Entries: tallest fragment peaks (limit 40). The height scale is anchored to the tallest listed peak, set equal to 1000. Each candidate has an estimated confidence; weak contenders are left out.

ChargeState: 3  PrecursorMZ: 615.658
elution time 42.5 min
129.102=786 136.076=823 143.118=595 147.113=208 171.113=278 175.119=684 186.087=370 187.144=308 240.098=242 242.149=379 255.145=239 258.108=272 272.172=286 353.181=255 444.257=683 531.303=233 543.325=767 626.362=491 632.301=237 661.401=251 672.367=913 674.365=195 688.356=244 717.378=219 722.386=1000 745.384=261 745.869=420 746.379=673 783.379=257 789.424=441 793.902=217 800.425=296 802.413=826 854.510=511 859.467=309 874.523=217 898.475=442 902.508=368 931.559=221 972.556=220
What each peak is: 175.119 -> y1; 272.172 -> y2; 444.257 -> y4; 543.325 -> y5; 672.367 -> y6; 800.425 -> y7; 688.356 -> y12^2; 745.869 -> y13^2; 802.413 -> y14^2; 242.149 -> b3; 626.362 -> b6; 898.475 -> b9; 255.145 -> y2-17; 793.902 -> y14-17^2; 143.118 -> internal GI-28; 171.113 -> internal GI; 240.098 -> internal QE-18; 258.108 -> internal QE
Proposed peptides: {"AGIIDRTGNFQEVATPR": "high"}
Calculated mass: 1843.9541 Da | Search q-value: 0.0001 | Measured neutral mass: 1843.952 Da

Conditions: Source species: Moorella thermoacetica ATCC 39073. Sample details: strain: ATCC 39073; material: spores; treatment: sporulation at 55 °C; medium: meat liver agar; extract: total spore protein extract. Digestion: trypsin. MS2 spectra: HCD, acquired on Exactive Plus.